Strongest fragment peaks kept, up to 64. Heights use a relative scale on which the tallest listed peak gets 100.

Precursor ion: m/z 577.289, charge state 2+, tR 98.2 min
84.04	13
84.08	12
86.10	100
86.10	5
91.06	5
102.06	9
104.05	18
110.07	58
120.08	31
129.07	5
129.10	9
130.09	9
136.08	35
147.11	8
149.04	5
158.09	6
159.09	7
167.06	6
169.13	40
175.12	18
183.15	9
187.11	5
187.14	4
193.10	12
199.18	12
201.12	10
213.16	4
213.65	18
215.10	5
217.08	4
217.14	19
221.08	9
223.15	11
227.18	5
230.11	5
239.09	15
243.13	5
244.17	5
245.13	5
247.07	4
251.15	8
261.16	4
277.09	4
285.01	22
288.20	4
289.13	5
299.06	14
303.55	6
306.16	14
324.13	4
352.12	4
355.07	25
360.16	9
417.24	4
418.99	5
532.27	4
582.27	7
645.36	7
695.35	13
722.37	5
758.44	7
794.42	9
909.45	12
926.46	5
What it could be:
1) LMDVLFEMR (confidence 0.99)
Modifications: none | Explained intensity: 38% | Backbone bonds with an ion: 6 of 8 | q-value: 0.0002 | Order not shown by the fragments: L1-M2, F6-E7
Assignments: 175.12 is y1; 306.16 is y2; 582.27 is y4; 695.35 is y5; 794.42 is y6; 909.45 is y7; 245.13 is b2; 360.16 is b3; 158.09 is y1-NH3; 289.13 is y2-NH3; 217.14 is a2; 84.04 is immonium E-H2O; 86.10 is immonium L/I; 102.06 is immonium E; 104.05 is immonium M; 120.08 is immonium F

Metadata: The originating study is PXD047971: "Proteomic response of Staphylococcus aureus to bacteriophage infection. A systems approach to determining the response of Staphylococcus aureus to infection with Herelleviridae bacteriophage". Organism(s): Staphylococcus aureus. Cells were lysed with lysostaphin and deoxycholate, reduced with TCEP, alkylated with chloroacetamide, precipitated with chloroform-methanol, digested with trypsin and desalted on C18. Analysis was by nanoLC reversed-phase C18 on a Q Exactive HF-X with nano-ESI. The sample: strain: SA191REV (sequence type 239); material: cells; medium: LB. The digestion used trypsin.